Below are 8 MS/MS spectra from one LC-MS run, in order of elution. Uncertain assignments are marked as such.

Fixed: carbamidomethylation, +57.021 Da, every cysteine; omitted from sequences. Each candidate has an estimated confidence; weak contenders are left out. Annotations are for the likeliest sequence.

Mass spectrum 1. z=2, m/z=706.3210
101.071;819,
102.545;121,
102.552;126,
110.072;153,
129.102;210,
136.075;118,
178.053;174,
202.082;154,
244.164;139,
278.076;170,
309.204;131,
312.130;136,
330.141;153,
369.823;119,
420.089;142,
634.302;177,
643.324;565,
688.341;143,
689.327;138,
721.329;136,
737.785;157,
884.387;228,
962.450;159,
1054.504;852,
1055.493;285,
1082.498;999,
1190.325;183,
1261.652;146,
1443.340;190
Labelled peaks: 244.164 [y2 +PK] | 634.302 [y6] | 721.329 [y7 +S] | 884.387 [y8 +Y] | 1082.498 [y10 +PT] | 202.082 [b2 +NS] | 330.141 [b3 +Q] | 129.102 [y1-18] | 312.130 [b3-18] | 101.071 [imm. Q] | 136.075 [imm. Y]
Call: NSQPTYSTS[+27.9949]SSPK
Certainty: unlikely
Competing matches: NSQPTYSTSS[+27.9949]SPK, unlikely; NSQPTYSTSSS[+27.9949]PK, unlikely; NSQPTYST[+27.9949]SSSPK, unlikely
Protein's organism: Dictyostelium discoideum

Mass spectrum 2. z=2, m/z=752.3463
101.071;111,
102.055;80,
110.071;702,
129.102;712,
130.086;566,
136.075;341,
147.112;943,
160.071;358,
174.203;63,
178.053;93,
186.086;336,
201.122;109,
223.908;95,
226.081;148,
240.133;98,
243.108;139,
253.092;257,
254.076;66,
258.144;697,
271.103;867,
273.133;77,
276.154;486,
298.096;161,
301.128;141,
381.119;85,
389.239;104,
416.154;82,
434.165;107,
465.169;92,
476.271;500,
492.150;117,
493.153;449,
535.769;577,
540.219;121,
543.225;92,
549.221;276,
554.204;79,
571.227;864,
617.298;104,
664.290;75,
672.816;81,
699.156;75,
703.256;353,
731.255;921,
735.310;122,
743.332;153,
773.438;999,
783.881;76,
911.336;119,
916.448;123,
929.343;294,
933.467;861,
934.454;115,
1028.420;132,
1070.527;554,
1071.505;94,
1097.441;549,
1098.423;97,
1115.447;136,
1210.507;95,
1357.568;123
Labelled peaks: 147.112 [y1 +K] | 276.154 [y2 +E] | 389.239 [y3 +L] | 476.271 [y4 +S] | 773.438 [y7 +PTV] | 933.467 [y8 +C] | 1070.527 [y9 +H] | 535.769 [y9(2+)] | 617.298 [y10(2+) +Y] | 271.103 [b2 +[+27.9949]-NQ] | 434.165 [b3 +Y] | 571.227 [b4 +H] | 731.255 [b5 +C] | 929.343 [b7 +PT] | 1028.420 [b8 +V] | 1115.447 [b9 +S] | 1357.568 [b11 +LE] | 129.102 [y1-18] | 130.086 [y1-17] | 258.144 [y2-18] | 916.448 [y8-17] | 672.816 [y11-17(2+)] | 253.092 [b2-18] | 254.076 [b2-17] | 416.154 [b3-18] | 554.204 [b4-17] | 911.336 [b7-18] | 1097.441 [b9-18] | 1098.423 [b9-17] | 549.221 [b9-18(2+)] | 243.108 [a2] | 703.256 [a5] | 743.332 [precursor-18(2+)] | 201.122 [int TV] | 273.133 [int YH-28] | 298.096 [int HC] | 301.128 [int YH] | 101.071 [imm. Q] | 102.055 [imm. E] | 110.071 [imm. H] | 136.075 [imm. Y]
Call: [+27.9949]-NQYHCPTVSLEK
Certainty: likely

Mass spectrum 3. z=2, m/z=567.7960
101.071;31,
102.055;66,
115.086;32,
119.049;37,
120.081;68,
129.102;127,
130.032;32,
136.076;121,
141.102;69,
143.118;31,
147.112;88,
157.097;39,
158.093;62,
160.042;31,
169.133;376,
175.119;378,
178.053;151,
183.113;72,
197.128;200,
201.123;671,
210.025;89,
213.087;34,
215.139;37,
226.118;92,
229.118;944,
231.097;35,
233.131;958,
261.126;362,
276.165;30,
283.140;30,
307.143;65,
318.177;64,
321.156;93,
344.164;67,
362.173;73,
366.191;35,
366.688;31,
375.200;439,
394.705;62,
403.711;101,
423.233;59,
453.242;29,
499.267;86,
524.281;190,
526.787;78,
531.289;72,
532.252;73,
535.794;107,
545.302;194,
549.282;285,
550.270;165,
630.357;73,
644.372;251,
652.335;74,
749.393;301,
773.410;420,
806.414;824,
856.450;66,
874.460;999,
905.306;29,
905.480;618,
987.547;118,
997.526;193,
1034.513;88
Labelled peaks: 175.119 [y1 +R] | 318.177 [y2 +E[+14.0157]] | 545.302 [y4 +NI] | 644.372 [y5 +V] | 773.410 [y6 +E] | 874.460 [y7 +T] | 987.547 [y8 +L] | 261.126 [b2 +M[+15.9949]L] | 362.173 [b3 +T] | 158.093 [y1-17] | 856.450 [y7-18] | 197.128 [b2-64] | 344.164 [b3-18] | 233.131 [a2] | 535.794 [precursor-64(2+)] | 102.055 [imm. E]
Call: M[+15.9949]LTEVNIE[+14.0157]R
Certainty: probable
Mods: oxidation on M1 and methylation on E8
Precursor error: +2.1 ppm
Bond coverage: 7 of 8
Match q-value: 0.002
Protein's organism: Dictyostelium discoideum

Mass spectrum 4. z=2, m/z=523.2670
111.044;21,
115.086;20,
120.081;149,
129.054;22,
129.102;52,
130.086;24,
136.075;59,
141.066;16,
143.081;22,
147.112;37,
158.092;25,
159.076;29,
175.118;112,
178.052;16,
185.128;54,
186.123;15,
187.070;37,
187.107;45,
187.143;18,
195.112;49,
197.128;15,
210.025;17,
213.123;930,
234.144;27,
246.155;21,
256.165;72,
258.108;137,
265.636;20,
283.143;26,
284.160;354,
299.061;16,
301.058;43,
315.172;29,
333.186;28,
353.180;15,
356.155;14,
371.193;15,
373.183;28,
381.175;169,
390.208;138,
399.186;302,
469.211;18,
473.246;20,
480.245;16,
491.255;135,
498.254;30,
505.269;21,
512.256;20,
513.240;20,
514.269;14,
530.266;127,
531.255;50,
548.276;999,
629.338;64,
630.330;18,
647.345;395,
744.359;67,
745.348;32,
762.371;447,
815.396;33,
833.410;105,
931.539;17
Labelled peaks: 175.118 [y1 +R] | 246.155 [y2 +A] | 333.186 [y3 +S] | 390.208 [y4 +G] | 491.255 [y5 +T] | 548.276 [y6 +G] | 647.345 [y7 +V] | 762.371 [y8 +D] | 833.410 [y9 +A] | 213.123 [b2 +[+27.9949]-LA] | 284.160 [b3 +A] | 399.186 [b4 +D] | 498.254 [b5 +V] | 158.092 [y1-17] | 373.183 [y4-17] | 473.246 [y5-18] | 530.266 [y6-18] | 531.255 [y6-17] | 265.636 [y6-18(2+)] | 629.338 [y7-18] | 744.359 [y8-18] | 745.348 [y8-17] | 815.396 [y9-18] | 195.112 [b2-18] | 381.175 [b4-18] | 480.245 [b5-18] | 185.128 [a2] | 256.165 [a3] | 371.193 [a4] | 115.086 [int AA-28] | 141.066 [int GT-18] | 143.081 [int AA] | 159.076 [int GT] | 187.070 [int AD] | 258.108 [int AAD]
Call: [+27.9949]-LAADVGTGSAR
Certainty: probable
Mods: formylation on the N-terminus
Precursor error: -0.5 ppm
Bond coverage: 9 of 10
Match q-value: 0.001
Protein's organism: Dictyostelium discoideum

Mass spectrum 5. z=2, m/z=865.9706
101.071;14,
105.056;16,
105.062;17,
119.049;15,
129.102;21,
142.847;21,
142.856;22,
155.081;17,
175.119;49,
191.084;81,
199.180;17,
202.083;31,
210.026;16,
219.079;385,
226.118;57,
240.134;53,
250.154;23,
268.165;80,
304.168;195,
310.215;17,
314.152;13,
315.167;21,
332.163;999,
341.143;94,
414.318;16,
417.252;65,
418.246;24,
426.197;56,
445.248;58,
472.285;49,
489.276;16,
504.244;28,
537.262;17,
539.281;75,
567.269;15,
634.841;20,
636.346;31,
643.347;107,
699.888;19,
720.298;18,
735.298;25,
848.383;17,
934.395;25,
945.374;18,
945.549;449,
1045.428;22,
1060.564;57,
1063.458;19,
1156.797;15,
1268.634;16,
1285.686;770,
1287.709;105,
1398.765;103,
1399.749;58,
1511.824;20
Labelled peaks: 175.119 [y1 +R] | 489.276 [y5] | 636.346 [y6 +F] | 945.549 [y9 +PVL] | 1285.686 [y12 +PQD] | 643.347 [y12(2+)] | 1398.765 [y13 +I] | 699.888 [y13(2+)] | 219.079 [b2 +M[+15.9949]A] | 332.163 [b3 +I] | 445.248 [b4 +I] | 155.081 [b2-64] | 268.165 [b3-64] | 314.152 [b3-18] | 191.084 [a2] | 304.168 [a3] | 417.252 [a4] | 226.118 [int PQ] | 315.167 [int AGSV] | 341.143 [int PQD] | 537.262 [int PQDPV] | 101.071 [imm. Q]
Call: M[+15.9949]AIIPQDPVLFAGSVR isolated at M+1
Certainty: confident
Mods: oxidation on M1
Bond coverage: 7 of 15
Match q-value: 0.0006
Protein's organism: Dictyostelium discoideum

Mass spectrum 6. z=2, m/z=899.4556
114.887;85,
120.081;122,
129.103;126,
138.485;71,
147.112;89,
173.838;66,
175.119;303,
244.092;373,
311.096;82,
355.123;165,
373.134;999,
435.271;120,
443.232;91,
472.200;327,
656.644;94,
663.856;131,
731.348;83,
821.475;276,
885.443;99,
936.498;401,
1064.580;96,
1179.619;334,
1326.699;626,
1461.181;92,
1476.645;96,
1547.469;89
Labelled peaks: 175.119 [y1 +R] | 435.271 [y3 +FL] | 821.475 [y7] | 936.498 [y8 +D] | 1179.619 [y10 +DK] | 1326.699 [y11 +F] | 663.856 [y11(2+)] | 244.092 [b2 +[+27.9949]-TN] | 373.134 [b3 +E] | 472.200 [b4 +V] | 355.123 [b3-18] | 120.081 [imm. F]
Call: [+27.9949]-TNEVFDKDSSVIFLR
Certainty: likely
Competing matches: T[+27.9949]NEVFDKDSSVIFLR, unlikely
Protein's organism: Dictyostelium discoideum

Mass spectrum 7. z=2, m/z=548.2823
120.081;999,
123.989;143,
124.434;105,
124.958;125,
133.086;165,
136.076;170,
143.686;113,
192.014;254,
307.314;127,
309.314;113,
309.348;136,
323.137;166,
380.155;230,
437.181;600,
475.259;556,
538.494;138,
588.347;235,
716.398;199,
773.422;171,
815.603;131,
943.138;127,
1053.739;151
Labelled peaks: 475.259 [y5] | 588.347 [y6 +I] | 716.398 [y8 +GA] | 773.422 [y9 +G] | 323.137 [b2 +[+27.9949]-FF] | 380.155 [b3 +G] | 437.181 [b4 +G] | 120.081 [imm. F]
Call: [+27.9949]-FFGGAITAAGR
Certainty: probable
Mods: formylation on the N-terminus
Precursor error: -0.8 ppm
Bond coverage: 5 of 10
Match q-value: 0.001
Protein's organism: Dictyostelium discoideum

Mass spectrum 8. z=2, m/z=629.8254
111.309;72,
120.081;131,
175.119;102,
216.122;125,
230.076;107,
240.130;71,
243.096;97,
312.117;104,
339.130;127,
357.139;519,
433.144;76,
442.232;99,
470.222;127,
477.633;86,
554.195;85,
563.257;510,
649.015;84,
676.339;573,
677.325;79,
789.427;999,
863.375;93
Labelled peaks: 175.119 [y1 +R] | 563.257 [y4 +LCD] | 676.339 [y5 +I] | 789.427 [y6 +L] | 243.096 [b2 +[+27.9949]-VD] | 357.139 [b3 +N] | 470.222 [b4 +I] | 433.144 [y3-17] | 339.130 [b3-18] | 230.076 [int DN]
Call: [+27.9949]-VDNILILCDR
Certainty: probable
Mods: formylation on the N-terminus
Precursor error: -2.0 ppm
Bond coverage: 6 of 9
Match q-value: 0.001
Protein's organism: Dictyostelium discoideum

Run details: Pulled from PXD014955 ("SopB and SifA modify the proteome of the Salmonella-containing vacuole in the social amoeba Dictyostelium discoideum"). Organisms in this study: Dictyostelium discoideum and Salmonella enterica subsp. enterica serovar Typhimurium str. 14028S. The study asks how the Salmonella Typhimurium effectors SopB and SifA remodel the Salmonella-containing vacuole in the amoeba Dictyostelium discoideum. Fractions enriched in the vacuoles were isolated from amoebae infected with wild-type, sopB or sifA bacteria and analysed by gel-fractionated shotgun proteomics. Conditions of this sample: fraction: gel slice 1. Proteins were digested with trypsin. The measurements used Q Exactive as the mass spectrometer and HCD for fragmentation.